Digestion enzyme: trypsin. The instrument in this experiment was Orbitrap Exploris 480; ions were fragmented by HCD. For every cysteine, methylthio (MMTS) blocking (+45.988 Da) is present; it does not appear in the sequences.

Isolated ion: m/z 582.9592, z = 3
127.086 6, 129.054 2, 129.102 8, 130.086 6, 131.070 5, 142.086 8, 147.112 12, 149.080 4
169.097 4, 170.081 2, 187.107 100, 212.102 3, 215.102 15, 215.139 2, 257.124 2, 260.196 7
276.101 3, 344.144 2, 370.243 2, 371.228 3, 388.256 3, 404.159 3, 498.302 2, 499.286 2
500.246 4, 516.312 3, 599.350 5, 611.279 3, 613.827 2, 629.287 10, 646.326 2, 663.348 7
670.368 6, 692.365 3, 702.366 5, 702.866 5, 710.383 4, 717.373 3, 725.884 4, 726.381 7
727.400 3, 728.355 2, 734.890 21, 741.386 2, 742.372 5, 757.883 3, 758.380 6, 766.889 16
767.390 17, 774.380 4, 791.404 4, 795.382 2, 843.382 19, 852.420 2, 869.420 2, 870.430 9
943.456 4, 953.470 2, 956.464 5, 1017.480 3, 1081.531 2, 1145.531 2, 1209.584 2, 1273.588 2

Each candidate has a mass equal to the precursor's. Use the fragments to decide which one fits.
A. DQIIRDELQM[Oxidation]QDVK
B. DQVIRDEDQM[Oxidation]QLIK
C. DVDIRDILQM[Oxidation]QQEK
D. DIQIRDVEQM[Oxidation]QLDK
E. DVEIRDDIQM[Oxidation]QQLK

Which one? E, DVEIRDDIQM[Oxidation]QQLK. Compare the matched b and y ions: 3 for A, 4 for B, 3 for C, 2 for D and 13 for E.

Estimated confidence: firm, 99%
Matched peaks: 129.102: y1-H2O, 130.086: y1-NH3, 147.112: y1, 187.107: a2, 215.102: b2, 257.124: internal QQ, 260.196: y2, 276.101: internal QM[Oxidation], 344.144: b3, 370.243: y3-H2O, 371.228: y3-NH3, 388.256: y3, 404.159: internal QM[Oxidation]Q, 498.302: y4-H2O, 499.286: y4-NH3, 500.246: internal IRDD, 516.312: y4, 599.350: y5-CH4SO, 646.326: y5-NH3, 663.348: y5, 670.368: y11-CH4SO^2, 702.366: y11^2, 702.866: y11^2 isotope, 728.355: b6, 734.890: y12-CH4SO^2, 757.883: y12-H2O^2, 758.380: y12-NH3^2, 766.889: y12^2, 767.390: y12^2 isotope, 774.380: y6-NH3, 791.404: y6, 843.382: b7, 956.464: b8